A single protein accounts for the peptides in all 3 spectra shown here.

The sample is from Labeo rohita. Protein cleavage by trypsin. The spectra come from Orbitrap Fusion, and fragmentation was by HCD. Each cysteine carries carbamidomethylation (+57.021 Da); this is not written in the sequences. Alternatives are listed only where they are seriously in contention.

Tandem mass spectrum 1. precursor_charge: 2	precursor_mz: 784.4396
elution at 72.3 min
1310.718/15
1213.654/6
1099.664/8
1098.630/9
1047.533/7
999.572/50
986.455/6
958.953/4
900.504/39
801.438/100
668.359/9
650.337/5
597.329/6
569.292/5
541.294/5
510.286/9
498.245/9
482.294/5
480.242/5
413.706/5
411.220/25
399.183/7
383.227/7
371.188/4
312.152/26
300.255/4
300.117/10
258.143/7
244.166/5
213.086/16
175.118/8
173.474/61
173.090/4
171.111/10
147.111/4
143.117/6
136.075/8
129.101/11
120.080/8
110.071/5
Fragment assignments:
  175.118 y1
  801.438 y7
  900.504 y8
  999.572 y9
  1098.630 y10
  1213.654 y11
  1310.718 y12
  171.111 b2
  258.143 b3
  569.292 b6
  668.359 b7
  650.337 b7-H2O
  143.117 a2
  541.294 a6
  213.086 int. PD
  300.117 int. SPD
  312.152 int. PDV
  399.183 int. SPDV
  411.220 int. PDVV
  510.286 int. PDVVV
Rank 1: VASPDVVVPTLDTVR (confident)

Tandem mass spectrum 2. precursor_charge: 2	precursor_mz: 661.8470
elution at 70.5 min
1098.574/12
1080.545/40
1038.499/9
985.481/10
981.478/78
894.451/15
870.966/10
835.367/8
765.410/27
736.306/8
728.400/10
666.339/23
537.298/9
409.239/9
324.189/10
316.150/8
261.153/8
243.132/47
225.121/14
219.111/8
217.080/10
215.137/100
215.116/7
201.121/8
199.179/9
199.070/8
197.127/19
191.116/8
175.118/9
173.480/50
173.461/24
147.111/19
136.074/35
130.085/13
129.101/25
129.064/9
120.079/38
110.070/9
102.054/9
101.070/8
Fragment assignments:
  147.111 y1
  409.239 y3
  537.298 y4
  666.339 y5
  765.410 y6
  894.451 y7
  981.478 y8
  1080.545 y9
  243.132 b2
  129.101 y1-H2O
  130.085 y1-NH3
  225.121 b2-H2O
  324.189 b3-H2O
  102.054 a1
  215.137 a2
  199.070 int. SE-H2O
  217.080 int. SE
  316.150 int. VSE
  101.070 Q immonium
  136.074 Y immonium
Rank 1: EIVSEVEQYVK (confident)

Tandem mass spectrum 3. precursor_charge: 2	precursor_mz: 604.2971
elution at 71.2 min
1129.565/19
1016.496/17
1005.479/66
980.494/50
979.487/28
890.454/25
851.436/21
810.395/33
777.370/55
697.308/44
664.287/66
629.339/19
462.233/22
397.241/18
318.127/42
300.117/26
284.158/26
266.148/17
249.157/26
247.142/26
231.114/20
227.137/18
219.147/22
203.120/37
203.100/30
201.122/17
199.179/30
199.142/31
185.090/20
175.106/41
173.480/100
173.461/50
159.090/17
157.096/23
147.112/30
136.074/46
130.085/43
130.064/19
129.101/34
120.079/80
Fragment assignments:
  147.112 y1
  462.233 y3
  664.287 y5
  777.370 y6
  890.454 y7
  1005.479 y8
  203.100 b2
  318.127 b3
  129.101 y1-H2O
  130.085 y1-NH3
  185.090 b2-H2O
  300.117 b3-H2O
  175.106 a2
  159.090 W immonium
Rank 1: TTDLLSDWEK (confident)

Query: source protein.
Cytoplasmic dynein 1 heavy chain 1 (ROHU_035598, A0A498LJD8).